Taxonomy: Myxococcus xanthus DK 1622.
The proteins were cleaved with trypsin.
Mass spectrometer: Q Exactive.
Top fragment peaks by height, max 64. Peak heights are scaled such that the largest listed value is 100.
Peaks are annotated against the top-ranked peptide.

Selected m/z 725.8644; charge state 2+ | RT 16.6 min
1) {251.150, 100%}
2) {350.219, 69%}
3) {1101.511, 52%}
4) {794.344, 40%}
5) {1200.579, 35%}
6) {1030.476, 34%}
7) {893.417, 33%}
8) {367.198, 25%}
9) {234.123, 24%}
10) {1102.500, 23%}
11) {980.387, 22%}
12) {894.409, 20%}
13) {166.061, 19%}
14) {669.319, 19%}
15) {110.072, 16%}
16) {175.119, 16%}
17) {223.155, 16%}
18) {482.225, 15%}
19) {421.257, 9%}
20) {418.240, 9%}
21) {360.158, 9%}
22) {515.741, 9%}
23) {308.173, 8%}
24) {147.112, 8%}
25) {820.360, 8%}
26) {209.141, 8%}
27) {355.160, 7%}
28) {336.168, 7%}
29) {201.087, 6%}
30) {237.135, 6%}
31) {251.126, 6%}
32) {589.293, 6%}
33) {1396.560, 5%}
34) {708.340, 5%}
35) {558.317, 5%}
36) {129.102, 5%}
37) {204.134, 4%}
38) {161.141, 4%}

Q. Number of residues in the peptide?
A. Peptide length = 13 residues.

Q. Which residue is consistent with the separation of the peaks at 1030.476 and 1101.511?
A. A gap of 71.035 fits alanine (A), residue mass 71.037.

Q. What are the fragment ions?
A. 175.119 y1 +R, 418.240 y4 +GSV, 794.344 y7 +SC[Carbamidomethyl]E, 893.417 y8 +V, 1030.476 y9 +H, 515.741 y9++, 1101.511 y10 +A, 1200.579 y11 +V, 669.319 y12++ +H, 251.150 b2 +LH, 350.219 b3 +V, 421.257 b4 +A, 558.317 b5 +H, 223.155 a2, 209.141 internal HV-CO, 237.135 internal HV, 308.173 internal HVA, 110.072 Imm-H

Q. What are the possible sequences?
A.
#1 LHVAHVSC[Carbamidomethyl]EGSVR, 99%

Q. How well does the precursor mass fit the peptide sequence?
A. Calculation gives m/z 725.8646, hence an error of -0.3 ppm.